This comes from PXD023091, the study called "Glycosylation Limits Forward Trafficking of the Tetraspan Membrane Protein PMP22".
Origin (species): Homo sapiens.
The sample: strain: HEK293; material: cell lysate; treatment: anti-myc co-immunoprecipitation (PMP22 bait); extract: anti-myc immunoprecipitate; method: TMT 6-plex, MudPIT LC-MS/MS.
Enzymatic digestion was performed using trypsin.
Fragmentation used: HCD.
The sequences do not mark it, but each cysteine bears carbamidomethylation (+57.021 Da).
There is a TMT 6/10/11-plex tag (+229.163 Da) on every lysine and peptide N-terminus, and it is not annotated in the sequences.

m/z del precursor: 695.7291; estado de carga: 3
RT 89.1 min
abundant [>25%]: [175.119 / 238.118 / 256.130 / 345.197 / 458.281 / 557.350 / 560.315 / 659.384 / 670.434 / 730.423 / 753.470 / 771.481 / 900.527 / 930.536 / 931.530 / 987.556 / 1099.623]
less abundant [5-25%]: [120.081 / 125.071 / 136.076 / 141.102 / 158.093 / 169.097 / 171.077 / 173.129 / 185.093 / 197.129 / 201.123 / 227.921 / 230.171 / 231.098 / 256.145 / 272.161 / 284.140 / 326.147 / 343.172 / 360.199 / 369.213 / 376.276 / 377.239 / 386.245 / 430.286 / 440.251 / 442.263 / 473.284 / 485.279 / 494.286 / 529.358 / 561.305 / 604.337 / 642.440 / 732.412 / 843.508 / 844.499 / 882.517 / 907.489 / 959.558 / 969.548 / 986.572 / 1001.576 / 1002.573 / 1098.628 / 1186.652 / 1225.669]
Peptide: DIVLTQ[+0.9840]SPASLAVSLGQR
Reliability: 90%
Modified residues: deamidation on Q6
Formula: C88[13C]4H158N23[15N]O30
Monoisotopic mass: 2084.1680 Da
Matched intensity: 77%
Backbone bonds with an ion: 16 of 17
Neutral mass: 2084.165 Da
Assigned peaks: 557.350: b3; 670.434: b4; 458.281: b2; 238.118: SPA-H2O internal; 730.423: y7; 560.315: y5; 987.556: b7; 753.470: b5-H2O; 659.384: y6; 175.119: y1; 256.130: SPA internal; 900.527: b6; 930.536: y9; 345.197: b1; 771.481: b5; 169.097: PA internal; 1098.628: y11; 969.548: b7-H2O; 230.171: cleaved tag; 141.102: PA-CO internal; 430.286: a2; 173.129: SL-CO internal; 185.093: SP internal; 843.508: y8; 473.284: y4; 1001.576: y10; 201.123: SL internal; 440.251: PASLA internal; 360.199: y3; 882.517: b6-H2O; 343.172: y3-NH3; 529.358: a3; 369.213: PASL internal; 272.161: ASL internal; 231.098: TQ[+0.9840] internal; 642.440: a4; 959.558: a7; 158.093: y1-NH3